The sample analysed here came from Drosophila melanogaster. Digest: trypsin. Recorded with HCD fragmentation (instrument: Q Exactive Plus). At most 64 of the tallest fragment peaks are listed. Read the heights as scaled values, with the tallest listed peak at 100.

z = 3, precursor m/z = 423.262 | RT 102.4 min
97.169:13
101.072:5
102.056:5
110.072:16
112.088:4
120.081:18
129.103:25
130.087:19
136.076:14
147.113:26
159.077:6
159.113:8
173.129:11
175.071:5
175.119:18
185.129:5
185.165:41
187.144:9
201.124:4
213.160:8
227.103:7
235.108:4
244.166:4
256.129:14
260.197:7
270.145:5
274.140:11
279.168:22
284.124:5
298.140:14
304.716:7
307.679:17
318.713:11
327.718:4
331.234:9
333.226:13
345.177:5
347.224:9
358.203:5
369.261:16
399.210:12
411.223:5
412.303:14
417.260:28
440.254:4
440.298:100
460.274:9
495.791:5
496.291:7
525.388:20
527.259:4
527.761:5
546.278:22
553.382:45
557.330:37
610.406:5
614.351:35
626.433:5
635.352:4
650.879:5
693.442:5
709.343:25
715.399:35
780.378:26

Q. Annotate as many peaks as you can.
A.
| m/z | ion |
|---|---|
| 147.11 | y1 |
| 260.20 | y2 |
| 331.23 | y3 |
| 460.27 | y4 |
| 557.33 | y5 |
| 279.17 | y5²⁺ |
| 614.35 | y6 |
| 307.68 | y6²⁺ |
| 715.40 | y7 |
| 358.20 | y7²⁺ |
| 369.26 | b3 |
| 440.30 | b4 |
| 553.38 | b5 |
| 327.72 | b6²⁺ |
| 129.10 | y1-H2O |
| 130.09 | y1-NH3 |
| 318.71 | b6-H2O²⁺ |
| 693.44 | b7-H2O |
| 347.22 | b7-H2O²⁺ |
| 495.79 | b10-H2O²⁺ |
| 412.30 | a4 |
| 525.39 | a5 |
| 417.26 | prec-H2O³⁺ |
| 159.08 | internal TG |
| 185.13 | internal AL |
| 227.10 | internal PE |
| 256.13 | internal TGP |
| 284.12 | internal GPE |
| 298.14 | internal PEA |
| 411.22 | internal PEAL |
| 102.06 | imm(E) |
| 112.09 | imm(R-NH3) |

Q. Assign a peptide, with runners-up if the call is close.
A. RIVALTGPEALK
P(correct): 99%
Competing matches: nothing close
Apparently also in the isolation window: VLSSVAYFSHR/3 at m/z 422.56, with y1 175.12, b2 213.16, y3 399.21, y4 546.28, y5 709.34, y6 780.38